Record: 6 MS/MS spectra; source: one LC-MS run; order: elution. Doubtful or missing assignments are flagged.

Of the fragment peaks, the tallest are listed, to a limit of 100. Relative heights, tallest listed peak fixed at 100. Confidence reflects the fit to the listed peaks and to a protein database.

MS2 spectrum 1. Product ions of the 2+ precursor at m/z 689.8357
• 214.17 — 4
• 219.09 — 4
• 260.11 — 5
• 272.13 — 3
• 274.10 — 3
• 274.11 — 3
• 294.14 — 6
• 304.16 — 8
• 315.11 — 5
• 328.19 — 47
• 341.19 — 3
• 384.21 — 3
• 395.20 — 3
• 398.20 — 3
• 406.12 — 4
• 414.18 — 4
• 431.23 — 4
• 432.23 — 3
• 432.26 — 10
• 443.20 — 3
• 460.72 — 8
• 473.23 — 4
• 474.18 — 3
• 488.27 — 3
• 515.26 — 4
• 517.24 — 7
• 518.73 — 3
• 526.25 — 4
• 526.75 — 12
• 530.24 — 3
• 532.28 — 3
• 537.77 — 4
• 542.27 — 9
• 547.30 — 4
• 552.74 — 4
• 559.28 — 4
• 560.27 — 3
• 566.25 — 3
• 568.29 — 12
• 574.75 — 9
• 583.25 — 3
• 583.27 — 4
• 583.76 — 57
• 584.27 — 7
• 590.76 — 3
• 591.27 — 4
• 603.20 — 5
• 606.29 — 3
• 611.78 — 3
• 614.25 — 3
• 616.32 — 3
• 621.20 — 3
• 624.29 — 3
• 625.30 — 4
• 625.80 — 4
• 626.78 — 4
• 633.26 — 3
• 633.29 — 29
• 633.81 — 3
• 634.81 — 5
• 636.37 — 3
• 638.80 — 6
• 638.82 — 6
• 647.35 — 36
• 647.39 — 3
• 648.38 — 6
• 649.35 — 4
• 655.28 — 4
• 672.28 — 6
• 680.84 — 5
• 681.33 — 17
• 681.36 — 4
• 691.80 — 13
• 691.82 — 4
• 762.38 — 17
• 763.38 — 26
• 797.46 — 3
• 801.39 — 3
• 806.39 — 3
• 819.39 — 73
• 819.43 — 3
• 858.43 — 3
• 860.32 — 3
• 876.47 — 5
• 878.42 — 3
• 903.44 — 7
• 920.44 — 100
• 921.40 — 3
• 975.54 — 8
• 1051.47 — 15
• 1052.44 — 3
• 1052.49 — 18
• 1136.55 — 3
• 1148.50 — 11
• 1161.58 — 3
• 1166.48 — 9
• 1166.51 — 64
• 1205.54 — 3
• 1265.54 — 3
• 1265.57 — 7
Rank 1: IVDMTGDSNK[Methyl]ER (possible, 55%); alternatively IVDMTGDSNKE[Methyl]R (unlikely, 15%)
These differ only in where the modification sits.
Matched peaks (top candidate):
ion	m/z
y2	304.16
y5	647.35
y6	762.38
y7	819.39
y8	920.44
y8++	460.72
y9	1051.47
y9++	526.25
y10	1166.51
y10++	583.76
y11	1265.57
y11++	633.29
b3	328.19
b5	560.27
y7-H2O	801.39
y9-H2O++	517.24
y10-H2O	1148.50
y10-H2O++	574.75
y11-H2O++	624.29
b5-H2O	542.27
a5	532.28
p-H2O++	680.84
p-NH3++	681.33

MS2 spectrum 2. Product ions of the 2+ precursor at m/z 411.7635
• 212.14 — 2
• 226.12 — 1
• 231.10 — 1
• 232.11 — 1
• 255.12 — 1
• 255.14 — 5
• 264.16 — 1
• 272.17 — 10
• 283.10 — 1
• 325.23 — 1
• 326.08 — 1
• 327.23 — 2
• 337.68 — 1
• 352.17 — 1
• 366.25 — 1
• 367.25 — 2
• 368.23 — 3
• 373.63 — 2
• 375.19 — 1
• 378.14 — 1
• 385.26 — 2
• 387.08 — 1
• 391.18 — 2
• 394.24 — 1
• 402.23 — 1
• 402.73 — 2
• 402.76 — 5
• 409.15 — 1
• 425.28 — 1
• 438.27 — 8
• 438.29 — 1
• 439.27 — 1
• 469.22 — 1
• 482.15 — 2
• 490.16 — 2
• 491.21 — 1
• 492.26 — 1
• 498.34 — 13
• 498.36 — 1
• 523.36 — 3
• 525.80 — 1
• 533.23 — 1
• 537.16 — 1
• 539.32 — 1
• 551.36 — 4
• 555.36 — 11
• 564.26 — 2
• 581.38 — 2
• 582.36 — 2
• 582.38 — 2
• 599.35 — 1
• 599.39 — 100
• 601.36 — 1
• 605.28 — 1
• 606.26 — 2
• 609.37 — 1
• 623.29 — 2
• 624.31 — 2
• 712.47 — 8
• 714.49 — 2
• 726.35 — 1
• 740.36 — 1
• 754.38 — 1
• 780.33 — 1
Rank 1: unassigned

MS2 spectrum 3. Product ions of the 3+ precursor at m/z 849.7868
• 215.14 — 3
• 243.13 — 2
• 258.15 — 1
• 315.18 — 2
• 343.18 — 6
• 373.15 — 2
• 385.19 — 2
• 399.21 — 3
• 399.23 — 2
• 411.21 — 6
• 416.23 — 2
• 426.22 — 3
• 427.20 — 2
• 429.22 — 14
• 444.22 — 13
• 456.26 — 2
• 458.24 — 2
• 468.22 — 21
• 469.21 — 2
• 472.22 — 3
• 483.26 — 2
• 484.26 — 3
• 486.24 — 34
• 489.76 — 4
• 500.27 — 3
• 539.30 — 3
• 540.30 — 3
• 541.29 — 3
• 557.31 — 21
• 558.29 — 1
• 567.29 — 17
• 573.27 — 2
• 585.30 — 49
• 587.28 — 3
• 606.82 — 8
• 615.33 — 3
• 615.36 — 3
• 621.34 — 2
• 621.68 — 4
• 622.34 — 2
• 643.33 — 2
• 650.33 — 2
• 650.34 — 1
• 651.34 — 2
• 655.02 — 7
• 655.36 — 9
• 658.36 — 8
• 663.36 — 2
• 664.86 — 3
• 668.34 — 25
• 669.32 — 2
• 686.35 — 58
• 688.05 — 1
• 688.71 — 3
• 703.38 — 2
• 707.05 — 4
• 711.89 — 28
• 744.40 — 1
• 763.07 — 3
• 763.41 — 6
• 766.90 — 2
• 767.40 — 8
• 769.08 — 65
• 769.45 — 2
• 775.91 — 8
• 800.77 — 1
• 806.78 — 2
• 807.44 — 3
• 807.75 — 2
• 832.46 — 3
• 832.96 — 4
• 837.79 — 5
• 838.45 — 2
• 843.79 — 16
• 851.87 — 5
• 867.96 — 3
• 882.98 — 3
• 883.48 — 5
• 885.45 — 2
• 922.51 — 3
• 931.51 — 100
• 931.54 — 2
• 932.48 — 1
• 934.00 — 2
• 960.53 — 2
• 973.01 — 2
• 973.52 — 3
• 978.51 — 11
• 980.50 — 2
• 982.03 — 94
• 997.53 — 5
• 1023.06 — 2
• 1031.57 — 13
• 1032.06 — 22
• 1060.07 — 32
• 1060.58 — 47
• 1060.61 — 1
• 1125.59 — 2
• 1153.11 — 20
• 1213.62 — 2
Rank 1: DIW[Oxidation]GVVPTLQPLPHPHEGRPGTK (possible, 55%)
Matched peaks:
ion	m/z
y6	615.36
y7	744.40
y9	978.51
y9++	489.76
y10++	558.29
y11++	606.82
y12++	663.36
y13++	711.89
y14++	775.91
y15++	832.46
y16++	882.98
y17++	931.51
b5	587.28
b6	686.35
b9	997.53
b10	1125.59
y13-NH3++	703.38
y14-H2O++	766.90
y14-NH3++	767.40
y17-H2O++	922.51
b6-H2O	668.34
a6	658.36
p-H2O+++	843.79
W[Oxidation]GVV internal	458.24
y15++ isotope	832.96
y16++ isotope	883.48

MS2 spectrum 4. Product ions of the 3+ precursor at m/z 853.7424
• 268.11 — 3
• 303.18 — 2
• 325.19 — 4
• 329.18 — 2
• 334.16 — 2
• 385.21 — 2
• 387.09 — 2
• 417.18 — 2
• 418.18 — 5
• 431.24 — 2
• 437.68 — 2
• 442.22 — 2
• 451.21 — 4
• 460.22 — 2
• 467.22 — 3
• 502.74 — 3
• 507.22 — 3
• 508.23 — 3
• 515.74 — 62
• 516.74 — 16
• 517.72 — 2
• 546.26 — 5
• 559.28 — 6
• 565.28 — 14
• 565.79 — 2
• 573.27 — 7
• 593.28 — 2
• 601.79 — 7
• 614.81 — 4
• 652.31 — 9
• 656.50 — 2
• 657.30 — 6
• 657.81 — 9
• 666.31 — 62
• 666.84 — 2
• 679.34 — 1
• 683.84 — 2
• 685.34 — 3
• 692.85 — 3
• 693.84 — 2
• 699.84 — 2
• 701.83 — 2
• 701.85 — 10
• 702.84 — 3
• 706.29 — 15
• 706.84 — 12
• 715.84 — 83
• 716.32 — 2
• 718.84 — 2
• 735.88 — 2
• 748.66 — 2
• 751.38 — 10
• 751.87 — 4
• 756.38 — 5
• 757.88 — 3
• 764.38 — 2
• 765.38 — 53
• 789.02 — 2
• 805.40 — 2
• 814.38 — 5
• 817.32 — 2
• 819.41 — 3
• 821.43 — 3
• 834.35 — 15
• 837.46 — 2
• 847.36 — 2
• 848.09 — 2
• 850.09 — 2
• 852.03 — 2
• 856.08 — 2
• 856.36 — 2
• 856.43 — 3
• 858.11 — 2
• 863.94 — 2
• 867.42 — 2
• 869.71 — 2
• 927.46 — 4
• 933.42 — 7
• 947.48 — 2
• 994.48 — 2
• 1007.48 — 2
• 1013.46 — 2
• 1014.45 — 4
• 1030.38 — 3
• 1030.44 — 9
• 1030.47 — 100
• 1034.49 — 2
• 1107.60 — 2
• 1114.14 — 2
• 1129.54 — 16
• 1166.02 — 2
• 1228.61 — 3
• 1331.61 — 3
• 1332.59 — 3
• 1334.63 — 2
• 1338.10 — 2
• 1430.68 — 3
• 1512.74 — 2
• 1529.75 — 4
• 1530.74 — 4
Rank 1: unidentified

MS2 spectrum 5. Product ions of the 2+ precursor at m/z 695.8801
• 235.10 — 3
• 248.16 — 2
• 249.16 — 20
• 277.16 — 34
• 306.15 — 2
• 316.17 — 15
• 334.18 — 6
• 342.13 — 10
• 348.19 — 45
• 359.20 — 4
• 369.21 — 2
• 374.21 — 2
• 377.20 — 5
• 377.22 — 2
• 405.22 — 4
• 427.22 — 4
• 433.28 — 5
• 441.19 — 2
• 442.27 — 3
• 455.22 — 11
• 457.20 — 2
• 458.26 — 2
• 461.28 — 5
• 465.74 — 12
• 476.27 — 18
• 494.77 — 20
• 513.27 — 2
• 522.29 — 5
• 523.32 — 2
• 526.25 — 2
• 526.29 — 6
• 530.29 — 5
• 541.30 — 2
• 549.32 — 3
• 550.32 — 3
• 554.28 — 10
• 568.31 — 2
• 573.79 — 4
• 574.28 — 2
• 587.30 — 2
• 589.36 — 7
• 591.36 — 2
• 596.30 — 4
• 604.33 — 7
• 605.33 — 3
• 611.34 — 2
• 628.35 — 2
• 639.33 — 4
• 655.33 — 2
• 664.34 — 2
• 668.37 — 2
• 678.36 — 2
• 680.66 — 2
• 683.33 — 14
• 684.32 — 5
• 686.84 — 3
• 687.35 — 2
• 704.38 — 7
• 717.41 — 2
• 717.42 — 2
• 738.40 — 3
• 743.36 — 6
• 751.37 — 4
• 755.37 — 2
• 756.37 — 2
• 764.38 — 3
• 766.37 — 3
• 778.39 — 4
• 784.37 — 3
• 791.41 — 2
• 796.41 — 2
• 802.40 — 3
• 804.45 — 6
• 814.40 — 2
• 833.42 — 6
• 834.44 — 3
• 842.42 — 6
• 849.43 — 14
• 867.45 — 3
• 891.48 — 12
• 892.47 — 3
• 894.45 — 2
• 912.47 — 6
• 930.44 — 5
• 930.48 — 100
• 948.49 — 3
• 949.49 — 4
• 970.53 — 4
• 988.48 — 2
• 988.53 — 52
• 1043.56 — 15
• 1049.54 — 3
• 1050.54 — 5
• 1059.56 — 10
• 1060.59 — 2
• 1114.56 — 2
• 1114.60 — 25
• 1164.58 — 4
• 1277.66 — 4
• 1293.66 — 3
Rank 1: unknown

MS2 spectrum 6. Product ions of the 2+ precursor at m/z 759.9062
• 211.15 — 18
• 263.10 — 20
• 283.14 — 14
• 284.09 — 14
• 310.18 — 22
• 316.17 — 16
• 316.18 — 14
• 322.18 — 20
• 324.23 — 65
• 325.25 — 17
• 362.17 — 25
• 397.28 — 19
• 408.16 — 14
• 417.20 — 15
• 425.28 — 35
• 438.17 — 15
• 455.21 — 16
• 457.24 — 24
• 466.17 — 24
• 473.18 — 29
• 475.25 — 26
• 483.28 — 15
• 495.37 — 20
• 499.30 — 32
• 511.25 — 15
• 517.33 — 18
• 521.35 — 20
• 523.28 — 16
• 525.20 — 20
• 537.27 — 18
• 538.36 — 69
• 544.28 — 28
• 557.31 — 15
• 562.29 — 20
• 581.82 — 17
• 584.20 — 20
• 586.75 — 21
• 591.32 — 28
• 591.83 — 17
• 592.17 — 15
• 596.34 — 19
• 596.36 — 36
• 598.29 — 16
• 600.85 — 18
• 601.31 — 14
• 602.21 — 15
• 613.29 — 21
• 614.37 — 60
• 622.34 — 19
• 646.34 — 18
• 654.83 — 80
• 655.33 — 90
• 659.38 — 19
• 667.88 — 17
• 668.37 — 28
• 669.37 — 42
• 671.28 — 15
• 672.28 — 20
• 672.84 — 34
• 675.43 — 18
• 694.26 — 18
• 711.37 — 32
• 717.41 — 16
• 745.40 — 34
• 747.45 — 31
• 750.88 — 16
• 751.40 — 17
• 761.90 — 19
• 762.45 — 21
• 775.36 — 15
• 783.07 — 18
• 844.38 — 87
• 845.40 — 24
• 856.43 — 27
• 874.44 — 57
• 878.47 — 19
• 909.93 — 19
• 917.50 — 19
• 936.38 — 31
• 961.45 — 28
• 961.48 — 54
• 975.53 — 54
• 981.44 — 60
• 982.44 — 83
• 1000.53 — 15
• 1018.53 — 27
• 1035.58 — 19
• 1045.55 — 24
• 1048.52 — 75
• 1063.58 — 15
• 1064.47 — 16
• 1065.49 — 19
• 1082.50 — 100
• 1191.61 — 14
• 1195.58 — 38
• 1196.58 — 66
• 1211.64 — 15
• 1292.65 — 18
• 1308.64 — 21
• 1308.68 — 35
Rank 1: PLIITHANDSFYK (confident, 99%)
Elemental formula: C71H107N17O20; Monoisotopic mass: 1517.7878 Da; Precursor mass error: +6.6 ppm; Intensity explained: 33%; Peptide ends: one end was not made by the enzyme
Matched peaks:
ion	m/z
y2	310.18
y3	457.24
y4	544.28
y7	844.38
y8	981.44
y9	1082.50
y10	1195.58
y10++	598.29
y11	1308.68
y11++	654.83
y12++	711.37
b2	211.15
b3	324.23
b5	538.36
b6	675.43
b9	975.53
y9-H2O	1064.47
b10-NH3	1045.55
b10-NH3++	523.28
b11-H2O	1191.61
p-NH3++	751.40
HAND internal	438.17
y11++ isotope	655.33

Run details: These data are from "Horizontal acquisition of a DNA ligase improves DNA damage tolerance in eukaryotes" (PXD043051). Derived from Adineta vaga. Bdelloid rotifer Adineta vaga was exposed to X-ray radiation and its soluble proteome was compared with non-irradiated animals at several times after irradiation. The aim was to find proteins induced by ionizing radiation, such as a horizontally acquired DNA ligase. Sample conditions: material: whole animal soluble protein extract. Enzymatic digestion was performed using trypsin. The instrument used was timsTOF Pro.